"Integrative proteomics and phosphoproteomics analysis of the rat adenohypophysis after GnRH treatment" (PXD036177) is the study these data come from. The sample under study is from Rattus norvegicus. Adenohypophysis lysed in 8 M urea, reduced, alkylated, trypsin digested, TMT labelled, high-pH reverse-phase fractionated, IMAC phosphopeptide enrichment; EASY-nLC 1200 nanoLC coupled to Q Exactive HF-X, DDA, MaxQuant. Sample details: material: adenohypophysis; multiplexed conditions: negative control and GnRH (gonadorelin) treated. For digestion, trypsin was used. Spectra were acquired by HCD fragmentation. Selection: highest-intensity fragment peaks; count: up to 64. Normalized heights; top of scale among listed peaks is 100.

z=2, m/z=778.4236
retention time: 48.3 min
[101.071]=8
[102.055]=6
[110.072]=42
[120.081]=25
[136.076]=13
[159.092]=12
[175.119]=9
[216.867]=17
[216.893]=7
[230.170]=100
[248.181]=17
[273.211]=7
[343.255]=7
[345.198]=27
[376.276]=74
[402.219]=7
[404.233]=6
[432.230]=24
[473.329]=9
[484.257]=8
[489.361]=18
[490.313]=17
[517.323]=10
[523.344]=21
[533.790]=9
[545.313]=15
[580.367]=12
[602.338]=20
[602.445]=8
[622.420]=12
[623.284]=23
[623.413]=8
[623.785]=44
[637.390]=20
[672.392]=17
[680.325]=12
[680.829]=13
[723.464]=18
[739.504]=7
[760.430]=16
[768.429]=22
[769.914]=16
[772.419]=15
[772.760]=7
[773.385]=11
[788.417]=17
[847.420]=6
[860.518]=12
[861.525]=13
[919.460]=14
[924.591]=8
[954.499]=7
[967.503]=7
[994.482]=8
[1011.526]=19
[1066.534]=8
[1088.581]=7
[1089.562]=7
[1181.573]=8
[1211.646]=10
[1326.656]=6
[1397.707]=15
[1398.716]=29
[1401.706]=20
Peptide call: [+229.1629]-DSLGWMFNK[+229.1629]
ID confidence: 0.99
Competing matches: none
Error: +3.6 ppm | Explained intensity: 45% | Bonds covered: 8 of 8 | Taxon: Rattus norvegicus | Neutral mass: 1554.833 Da | Residues whose order the peaks leave open: none
Peak labels:
- intact tag, 230.170
- y1, 376.276
- b1, 345.198
- imm. F, 120.081
- b2, 432.230
- y4, 768.429
- y3, 637.390
- b4, 602.338
- y6, 1011.526
- b5, 788.417
- y2, 490.313
- precursor-NH3²⁺, 769.914
- b3, 545.313
- b6, 919.460
- imm. W, 159.092
- a3, 517.323
- y8, 1211.646
- b7, 1066.534
- y5, 954.499
- a2, 404.233